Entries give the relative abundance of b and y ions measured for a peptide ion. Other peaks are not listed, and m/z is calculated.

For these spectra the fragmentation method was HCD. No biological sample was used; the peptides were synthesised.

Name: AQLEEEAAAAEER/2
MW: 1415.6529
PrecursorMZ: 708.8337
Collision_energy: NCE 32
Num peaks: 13
175.119 47 y1
200.103 100 b2
304.162 13 y2
313.187 16 b3
442.230 13 b4
504.241 22 y4
575.278 17 y5
646.315 33 y6
717.353 42 y7
846.395 40 y8
975.438 61 y9
1104.480 54 y10
1217.564 57 y11

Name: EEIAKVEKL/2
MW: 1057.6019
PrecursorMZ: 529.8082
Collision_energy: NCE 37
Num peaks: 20
132.102 25 y1
259.092 100 b2
260.197 49 y2
308.705 4 y5^2
344.224 9 y6^2
372.177 13 b3
389.239 23 y3
400.766 8 y7^2
443.214 5 b4
464.261 15 b8^2
465.287 2 y8^2
488.308 30 y4
571.309 3 b5
616.403 38 y5
670.377 15 b6
687.440 70 y6
799.420 8 b7
800.524 27 y7
927.515 7 b8
929.567 3 y8

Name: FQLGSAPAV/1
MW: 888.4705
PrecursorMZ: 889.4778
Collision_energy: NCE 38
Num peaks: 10
118.086 1 y1
189.123 11 y2
276.134 100 b2
286.176 80 y3
357.213 8 y4
389.218 6 b3
446.240 2 b4
533.272 1 b5
604.309 1 b6
614.351 1 y7

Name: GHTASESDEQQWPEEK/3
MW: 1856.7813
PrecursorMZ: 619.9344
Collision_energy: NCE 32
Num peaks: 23
147.113 13 y1
195.088 18 b2
276.155 19 y2
292.127 2 b6^2
296.135 11 b3
344.669 3 y5^2
367.172 8 b4
393.157 2 b8^2
405.198 5 y3
454.204 9 b5
457.678 5 b9^2
502.251 100 y4
583.247 16 b6
670.279 14 b7
688.330 41 y5
785.306 27 b8
816.389 13 y6
832.358 3 y14^2
914.349 16 b9
944.447 5 y7
1042.407 8 b10
1073.490 3 y8
1170.466 13 b11